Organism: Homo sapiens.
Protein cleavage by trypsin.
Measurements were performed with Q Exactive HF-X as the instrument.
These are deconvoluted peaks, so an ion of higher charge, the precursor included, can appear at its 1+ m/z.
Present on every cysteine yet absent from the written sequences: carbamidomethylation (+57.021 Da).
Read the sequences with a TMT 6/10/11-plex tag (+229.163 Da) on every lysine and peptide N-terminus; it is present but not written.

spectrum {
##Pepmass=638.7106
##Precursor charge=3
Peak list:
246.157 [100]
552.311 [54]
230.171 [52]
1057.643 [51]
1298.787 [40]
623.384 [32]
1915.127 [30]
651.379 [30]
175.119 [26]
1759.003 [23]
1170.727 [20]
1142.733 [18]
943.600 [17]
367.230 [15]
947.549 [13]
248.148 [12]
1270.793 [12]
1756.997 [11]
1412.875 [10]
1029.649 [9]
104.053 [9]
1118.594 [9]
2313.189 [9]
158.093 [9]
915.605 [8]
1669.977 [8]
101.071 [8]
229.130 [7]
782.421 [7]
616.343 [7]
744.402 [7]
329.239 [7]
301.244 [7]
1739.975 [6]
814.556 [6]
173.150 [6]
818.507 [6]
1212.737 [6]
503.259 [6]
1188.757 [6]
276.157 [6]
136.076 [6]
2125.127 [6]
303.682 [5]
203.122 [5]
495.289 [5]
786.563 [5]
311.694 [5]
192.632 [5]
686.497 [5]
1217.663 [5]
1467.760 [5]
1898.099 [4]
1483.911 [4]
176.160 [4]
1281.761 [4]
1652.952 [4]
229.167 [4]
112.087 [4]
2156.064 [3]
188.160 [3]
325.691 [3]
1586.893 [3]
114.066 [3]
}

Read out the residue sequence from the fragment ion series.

The precursor's neutral mass is 1913.110 Da, given m/z 638.7106 and charge 3+.

y ions, from the C-terminus, starting at water plus a proton (19.018):
y1 175.119: +156.101 = R
y2 246.157: +71.038 = A
y ion 503.259: +257.102 = tentatively A + W, or C(+57.02) + P, or E + Q, order unknown
y ion 616.343: +113.084 = L/I
y ion 744.402: +128.059 = Q
Remainder from the last y ion to MH+: 1169.72 = a stretch that the mass alone does not identify

The b-ion series, read from the N-terminus, with a start of 1.007 (one proton):
b1 329.239: +328.232 = V with the terminal +229.16
b2 686.497: +357.258 = K(+229.16)
b3 814.556: +128.059 = Q
b4 943.600: +129.044 = E
b5 1057.643: +114.043 = N
b6 1170.727: +113.084 = L/I
b7 1298.787: +128.060 = Q

Sequence with mass gaps: VKQENLQL<257.102>AR. Leu and Ile weigh the same, so both are written L.

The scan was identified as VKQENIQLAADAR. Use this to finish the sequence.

257.102 = AAD (calculated 257.101)
Its calculated mass is 1913.110 Da, and the precursor gives 1913.110.

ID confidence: 99%
Marked peaks: [(175.119, "y1+ +R"), (246.157, "y2+ +A"), (503.259, "y5+ +AAD"), (616.343, "y6+ +L"), (744.402, "y7+ +Q"), (329.239, "b1+ +V"), (686.497, "b2+ +K"), (814.556, "b3+ +Q"), (943.600, "b4+ +E"), (1057.643, "b5+ +N"), (1170.727, "b6+ +I"), (1298.787, "b7+ +Q"), (158.093, "y1-NH3+"), (229.130, "y2-NH3+"), (1281.761, "b7-NH3+"), (301.244, "a1+"), (786.563, "a3+"), (915.605, "a4+"), (1029.649, "a5+"), (1142.733, "a6+"), (1270.793, "a7+"), (101.071, "immonium Q"), (112.087, "immonium R-NH3"), (230.171, "intact tag")]